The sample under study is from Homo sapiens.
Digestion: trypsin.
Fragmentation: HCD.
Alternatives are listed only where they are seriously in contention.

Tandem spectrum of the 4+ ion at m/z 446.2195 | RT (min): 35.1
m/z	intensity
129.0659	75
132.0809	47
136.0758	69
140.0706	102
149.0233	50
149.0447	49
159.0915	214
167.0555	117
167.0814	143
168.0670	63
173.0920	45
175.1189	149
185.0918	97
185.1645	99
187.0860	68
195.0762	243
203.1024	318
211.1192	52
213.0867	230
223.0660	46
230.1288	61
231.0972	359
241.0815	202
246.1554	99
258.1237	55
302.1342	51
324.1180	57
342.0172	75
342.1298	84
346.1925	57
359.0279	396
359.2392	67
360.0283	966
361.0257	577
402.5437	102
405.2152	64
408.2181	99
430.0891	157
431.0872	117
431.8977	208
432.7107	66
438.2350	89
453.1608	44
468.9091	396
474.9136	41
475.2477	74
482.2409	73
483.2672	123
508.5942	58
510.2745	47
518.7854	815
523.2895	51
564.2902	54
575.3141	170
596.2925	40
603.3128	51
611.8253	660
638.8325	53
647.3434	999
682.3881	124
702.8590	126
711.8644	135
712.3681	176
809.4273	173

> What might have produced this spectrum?
EETEAWARPHESLAR, 0.99

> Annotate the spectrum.
* 159.0915 = Imm-W
* 175.1189 = y1
* 230.1288 = AW-CO internal
* 231.0972 = a2
* 241.0815 = b2-H2O
* 246.1554 = y2
* 258.1237 = AW internal
* 302.1342 = TEA internal
* 342.1298 = b3-H2O
* 346.1925 = y9³⁺
* 359.2392 = y3
* 405.2152 = y7²⁺
* 408.2181 = y10³⁺
* 431.8977 = y11³⁺
* 474.9136 = y12³⁺
* 483.2672 = y8²⁺
* 508.5942 = y13³⁺
* 510.2745 = y9-NH3²⁺
* 518.7854 = y9²⁺
* 575.3141 = y5
* 603.3128 = y10-NH3²⁺
* 611.8253 = y10²⁺
* 638.8325 = y11-NH3²⁺
* 647.3434 = y11²⁺
* 702.8590 = y12-H2O²⁺
* 711.8644 = y12²⁺
* 712.3681 = y6
* 809.4273 = y7

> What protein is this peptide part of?
Polyamine deacetylase HDAC10 (HDAC10, Q969S8), residues 439 to 453.

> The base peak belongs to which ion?
You are looking at y11²⁺ at m/z 647.3434, which corresponds to the last 11 residues (AWARPHESLAR), charge 2+.